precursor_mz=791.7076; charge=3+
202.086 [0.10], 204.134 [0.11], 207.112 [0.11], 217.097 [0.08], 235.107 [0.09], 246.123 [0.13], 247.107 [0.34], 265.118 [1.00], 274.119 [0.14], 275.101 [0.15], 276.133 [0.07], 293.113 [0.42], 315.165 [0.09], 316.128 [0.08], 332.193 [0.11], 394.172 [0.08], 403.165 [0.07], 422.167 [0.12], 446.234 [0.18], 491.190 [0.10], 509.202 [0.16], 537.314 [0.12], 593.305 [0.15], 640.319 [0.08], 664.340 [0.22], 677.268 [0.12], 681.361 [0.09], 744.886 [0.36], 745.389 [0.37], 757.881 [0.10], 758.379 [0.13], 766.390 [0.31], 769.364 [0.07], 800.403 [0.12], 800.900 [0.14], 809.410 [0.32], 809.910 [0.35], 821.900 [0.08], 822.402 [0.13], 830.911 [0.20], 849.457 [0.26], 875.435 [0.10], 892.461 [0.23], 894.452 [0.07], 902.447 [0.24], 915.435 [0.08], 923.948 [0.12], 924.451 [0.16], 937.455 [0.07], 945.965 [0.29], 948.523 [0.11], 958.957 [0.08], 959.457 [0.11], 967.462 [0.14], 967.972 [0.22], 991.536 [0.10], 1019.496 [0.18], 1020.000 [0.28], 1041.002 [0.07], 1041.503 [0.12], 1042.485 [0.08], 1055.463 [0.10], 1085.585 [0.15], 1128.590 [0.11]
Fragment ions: [(204.134, "y2"), (207.112, "int. FS-CO"), (217.097, "int. FS-H2O"), (235.107, "int. FS"), (246.123, "int. SW-CO"), (265.118, "a2"), (274.119, "int. SW"), (275.101, "b2-H2O"), (276.133, "int. FQ"), (293.113, "b2"), (315.165, "y3-NH3"), (316.128, "int. WE"), (332.193, "y3"), (422.167, "b3-H2O"), (446.234, "y4"), (509.202, "b4-H2O"), (593.305, "y5"), (664.340, "y6"), (757.881, "y14-NH3(2+)"), (758.379, "y14-NH3(2+) iso1"), (766.390, "y14(2+)"), (821.900, "y15-H2O(2+)"), (822.402, "y15-NH3(2+)"), (830.911, "y15(2+)"), (875.435, "y8-NH3"), (892.461, "y8"), (915.435, "y16-NH3(2+)"), (923.948, "y16(2+)"), (924.451, "y16(2+) iso1"), (958.957, "y17-NH3(2+)"), (959.457, "y17-NH3(2+) iso1"), (967.462, "y17(2+)"), (967.972, "y17(2+) iso1"), (991.536, "y9"), (1041.002, "y18(2+)"), (1041.503, "y18(2+) iso1"), (1128.590, "y10")]
Best hit: EYFSWEGAFQHVGK[+43.0058]AFNQGK
Posterior probability: 85%
Alternatives: [+43.0058]-EYFSWEGAFQHVGKAFNQGK (15%)
Elemental formula: C110H149N29O31; Calculated monoisotopic mass: 2372.0974 Da; Mass error: +1.5 ppm; Protein: Elongation factor 1-gamma (EEF1G, P26641); Position in protein: 415-434; Species: Homo sapiens; Observed mass: 2372.101 Da

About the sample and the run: organism=Homo sapiens. The sample: strain: LoVo. Enzyme used for proteolysis: trypsin. MS/MS fragmentation: HCD.